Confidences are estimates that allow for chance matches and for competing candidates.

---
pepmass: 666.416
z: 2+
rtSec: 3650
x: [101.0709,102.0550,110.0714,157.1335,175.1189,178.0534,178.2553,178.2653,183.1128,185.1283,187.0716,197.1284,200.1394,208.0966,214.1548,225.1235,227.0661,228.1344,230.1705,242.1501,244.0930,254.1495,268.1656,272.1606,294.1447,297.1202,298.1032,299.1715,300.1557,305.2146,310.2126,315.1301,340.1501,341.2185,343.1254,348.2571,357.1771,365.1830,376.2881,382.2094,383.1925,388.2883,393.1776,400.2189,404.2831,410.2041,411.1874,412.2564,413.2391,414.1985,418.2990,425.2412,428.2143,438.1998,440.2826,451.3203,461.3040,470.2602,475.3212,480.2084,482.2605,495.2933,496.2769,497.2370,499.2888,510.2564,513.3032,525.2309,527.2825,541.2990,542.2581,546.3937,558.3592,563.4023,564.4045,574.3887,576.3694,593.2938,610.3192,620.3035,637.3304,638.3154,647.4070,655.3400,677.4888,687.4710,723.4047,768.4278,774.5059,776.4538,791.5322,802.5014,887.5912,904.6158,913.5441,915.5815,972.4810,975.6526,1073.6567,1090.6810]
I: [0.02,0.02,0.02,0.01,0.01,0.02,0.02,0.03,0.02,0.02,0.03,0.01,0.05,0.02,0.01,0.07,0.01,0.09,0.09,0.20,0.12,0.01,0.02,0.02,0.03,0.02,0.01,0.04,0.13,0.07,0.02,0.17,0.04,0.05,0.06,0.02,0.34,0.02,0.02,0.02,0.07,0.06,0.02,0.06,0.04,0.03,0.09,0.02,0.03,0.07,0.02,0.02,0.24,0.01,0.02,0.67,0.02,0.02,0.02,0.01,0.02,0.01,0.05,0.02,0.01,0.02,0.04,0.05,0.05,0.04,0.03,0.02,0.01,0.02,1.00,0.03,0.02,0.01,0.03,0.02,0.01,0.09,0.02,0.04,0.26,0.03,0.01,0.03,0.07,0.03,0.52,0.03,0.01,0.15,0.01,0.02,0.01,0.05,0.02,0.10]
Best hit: LQDAINILK[TMTpro]
Reliability: confident
Modifications: a TMTpro tag on K9
Formula: C54[13C]7H107N13[15N]2O17
Theoretical neutral mass: 1330.8145 Da
Matched intensity: 78%
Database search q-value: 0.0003
Taxon: Mus musculus
Neutral mass: 1330.817 Da
Residues whose order the peaks leave open: L1-Q2
What each peak is:
y(2)	564.40
y(1)	451.32
y(4)	791.53
b(3)	357.18
y(3)	677.49
b(4)	428.21
b(2)	242.15
int(QDA)	315.13
y(5)	904.62
int(DAI)	300.16
int(QD)	244.09
y(7)	1090.68
b(4)-NH3	411.19
int(IN)	228.13
b(6)-NH3	638.32
tag ion	305.21
y(4)-NH3	774.51
b(2)-NH3	225.12
int(DAIN)	414.20
a(4)	400.22
y(6)	975.65
int(INI)	341.22
int(IN-CO)	200.14
b(3)-NH3	340.15
int(AIN)	299.17
a(5)	513.30
b(5)	541.30
b(6)	655.34
b(4)-H2O	410.20
b(7)	768.43
int(DA)	187.07
int(AINI)	412.26
y(7)-NH3	1073.66
imm. Q	101.07
int(AI)	185.13
y(2)-H2O	546.39
int(AI-CO)	157.13
b(6)-H2O	637.33
y(5)-NH3	887.59
a(2)	214.15

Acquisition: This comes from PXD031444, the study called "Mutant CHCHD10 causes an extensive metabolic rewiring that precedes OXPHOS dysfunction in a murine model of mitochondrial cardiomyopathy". The analysed material came from Mus musculus. Experimental condition: material: heart. Proteolytic enzyme: trypsin. The spectra come from Orbitrap Fusion Lumos, and fragmentation was by HCD.